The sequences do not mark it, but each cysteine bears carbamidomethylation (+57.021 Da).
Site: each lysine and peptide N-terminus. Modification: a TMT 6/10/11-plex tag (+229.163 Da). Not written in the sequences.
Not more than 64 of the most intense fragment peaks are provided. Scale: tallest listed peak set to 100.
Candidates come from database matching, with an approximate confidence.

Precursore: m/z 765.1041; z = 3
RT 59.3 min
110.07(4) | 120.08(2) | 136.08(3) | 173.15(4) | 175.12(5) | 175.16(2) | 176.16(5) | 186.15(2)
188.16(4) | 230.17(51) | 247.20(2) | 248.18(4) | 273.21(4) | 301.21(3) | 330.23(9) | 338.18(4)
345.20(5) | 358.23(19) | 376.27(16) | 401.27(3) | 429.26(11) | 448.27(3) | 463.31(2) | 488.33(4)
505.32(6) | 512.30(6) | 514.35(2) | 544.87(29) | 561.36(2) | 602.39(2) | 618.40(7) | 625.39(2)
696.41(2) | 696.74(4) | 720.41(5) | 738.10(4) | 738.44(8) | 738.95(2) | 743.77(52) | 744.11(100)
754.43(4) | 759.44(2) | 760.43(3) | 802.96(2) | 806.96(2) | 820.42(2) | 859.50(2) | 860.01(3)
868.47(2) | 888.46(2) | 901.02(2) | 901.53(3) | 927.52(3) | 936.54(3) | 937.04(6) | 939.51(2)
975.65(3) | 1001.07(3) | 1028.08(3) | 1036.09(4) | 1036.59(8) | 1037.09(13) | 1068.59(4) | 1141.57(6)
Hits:
#1 QAM[+15.9949]LENASDIKLEK - 0.99
Modifications: oxidation on M3 | Elemental formula: C91[13C]12H176N21[15N]3O31S | Share of listed intensity explained: 71% | Bond coverage: 11 of 13 | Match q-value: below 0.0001 | Taxon: Mus musculus | Order not fixed by the main ion series: N6-S8
Fragment ions: {"precursor-CH4SO^3+ 13C": 744.11, "precursor-CH4SO^3+": 743.77, "intact tag": 230.17, "y5^2+": 544.87, "b1": 358.23, "y1": 376.27, "b2": 429.26, "a1": 330.23, "y9^2+": 738.44, "y3": 618.40, "y2": 505.32, "b3-CH4SO": 512.30, "b9-CH4SO": 1141.57, "b5-CH4SO": 754.43, "y4^2+": 488.33, "y11^2+ 13C": 860.01, "a2": 401.27, "y4": 975.65, "y11^2+": 859.50, "b4-CH4SO": 625.39, "y6^2+": 602.39, "b6-CH4SO": 868.47, "y10^2+": 802.96, "b7-CH4SO": 939.51}

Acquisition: Sample from Mus musculus. The sample: material: CD4+ T cell blasts; extract: streptavidin affinity purification; mixed: p110δ-AviTag vs control pull-down, unstimulated vs TCR-stimulated. Digested with trypsin. The mass spectrometer used was Q Exactive Plus, with HCD as the fragmentation method.